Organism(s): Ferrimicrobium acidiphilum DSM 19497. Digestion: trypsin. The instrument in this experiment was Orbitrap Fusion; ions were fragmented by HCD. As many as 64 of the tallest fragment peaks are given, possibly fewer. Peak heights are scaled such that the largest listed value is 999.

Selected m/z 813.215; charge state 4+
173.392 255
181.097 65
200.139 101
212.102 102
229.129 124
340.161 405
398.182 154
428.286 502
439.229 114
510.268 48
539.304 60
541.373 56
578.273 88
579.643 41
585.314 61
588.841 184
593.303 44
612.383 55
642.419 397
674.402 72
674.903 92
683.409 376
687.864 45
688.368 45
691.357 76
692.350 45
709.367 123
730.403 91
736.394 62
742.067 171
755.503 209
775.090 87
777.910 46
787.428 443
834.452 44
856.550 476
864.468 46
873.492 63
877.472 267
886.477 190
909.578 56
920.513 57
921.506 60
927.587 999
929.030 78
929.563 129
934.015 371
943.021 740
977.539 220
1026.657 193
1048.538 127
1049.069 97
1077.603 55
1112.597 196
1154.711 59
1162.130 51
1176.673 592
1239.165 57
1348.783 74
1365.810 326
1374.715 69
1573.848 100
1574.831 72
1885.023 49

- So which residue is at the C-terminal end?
  K, lysine.

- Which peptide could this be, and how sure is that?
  {"AKPITNTTHLVPWNPTLPNQVATITIPALK": 0.99}

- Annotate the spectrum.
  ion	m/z
b2	200.139
internal-NP	212.102
internal-TTH	340.161
internal-PWN	398.182
y4	428.286
internal-PNQV	439.229
internal-PNQVA	510.268
b10 2+	539.304
y5	541.373
b11 2+	588.841
y6	642.419
y13-H2O 2+	674.402
y13-H2O 2+ M+1	674.903
y13 2+	683.409
internal-PWNPTL	709.367
b13 2+	730.403
b20 3+	742.067
y7	755.503
b21 3+	775.090
b14 2+	787.428
y8	856.550
b16-H2O 2+	877.472
b16 2+	886.477
y9-H2O	909.578
y9	927.587
b17-H2O 2+	934.015
b17 2+	943.021
y10	1026.657
b10	1077.603
b20 2+	1112.597
y11	1154.711
b21 2+	1162.130
b11	1176.673
b23-H2O 2+	1239.165
y13-NH3	1348.783
y13	1365.810
b14	1573.848
b17	1885.023

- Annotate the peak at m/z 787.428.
  What appears at m/z 787.428 is b14 2+, namely the first 14 residues (AKPITNTTHLVPWN), charge 2+.

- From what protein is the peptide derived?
  Sortase family protein (FEAC_09310, A0A0D8FWC8), residues 65 to 94.

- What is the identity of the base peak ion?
  m/z 927.587 is due to y9, that is, the last 9 residues (ATITIPALK), charge 1+.

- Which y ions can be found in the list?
  y4, y5, y6, y7, y8, y9, y10, y11 and y13.